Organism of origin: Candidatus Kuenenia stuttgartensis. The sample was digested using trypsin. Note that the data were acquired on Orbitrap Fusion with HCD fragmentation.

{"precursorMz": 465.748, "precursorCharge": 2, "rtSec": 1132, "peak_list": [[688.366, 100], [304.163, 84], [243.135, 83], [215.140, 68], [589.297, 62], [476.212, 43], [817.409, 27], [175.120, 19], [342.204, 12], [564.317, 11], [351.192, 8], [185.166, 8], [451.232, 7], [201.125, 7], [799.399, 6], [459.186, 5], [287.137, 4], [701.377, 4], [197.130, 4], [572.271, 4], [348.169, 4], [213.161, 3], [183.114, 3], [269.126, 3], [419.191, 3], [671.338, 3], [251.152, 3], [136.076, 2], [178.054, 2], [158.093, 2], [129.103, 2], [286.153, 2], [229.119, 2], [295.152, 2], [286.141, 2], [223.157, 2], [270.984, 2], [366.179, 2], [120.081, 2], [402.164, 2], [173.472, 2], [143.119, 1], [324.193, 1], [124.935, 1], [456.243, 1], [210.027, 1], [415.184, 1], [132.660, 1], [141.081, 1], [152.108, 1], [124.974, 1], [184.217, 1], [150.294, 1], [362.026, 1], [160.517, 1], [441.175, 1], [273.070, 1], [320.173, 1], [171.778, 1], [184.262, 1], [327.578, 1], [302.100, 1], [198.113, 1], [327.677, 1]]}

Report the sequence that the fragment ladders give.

The uncharged mass of the precursor at m/z 465.748 (2+) is 929.481 Da.

With water plus a proton (19.018) as the starting point, the y ladder from the C-terminus reads:
y1 175.120: +156.102 = R
y2 304.163: +129.043 = E
y3 419.191: +115.028 = D
y4 476.212: +57.021 = G
y5 589.297: +113.085 = L/I
y6 688.366: +99.069 = V
y7 817.409: +129.043 = E
MH+ - last y ion: 113.08 = L/I

b series, read from the N-terminus, starting from a proton (1.007):
b2 243.135: +242.128 = possibly E + L/I, or K + N
b3 342.204: +99.069 = V

For the matched peptide, LEVLGDER, the calculated mass is 929.482 Da. These steps cannot tell L from I.

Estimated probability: 0.99
Annotated peaks:
y6	688.366
y2	304.163
b2	243.135
a2	215.140
y5	589.297
y4	476.212
y7	817.409
y1	175.120
b3	342.204
internal-VL-CO	185.166
internal-EV-CO	201.125
y7-H2O	799.399
y4-NH3	459.186
y2-NH3	287.137
y5-NH3	572.271
internal-VL	213.161
y3	419.191
y6-NH3	671.338
y1-NH3	158.093
y2-H2O	286.153
internal-EV	229.119
y5++	295.152
internal-LGD	286.141
y3-NH3	402.164
b3-H2O	324.193
internal-LGDE	415.184
internal-GDE	302.100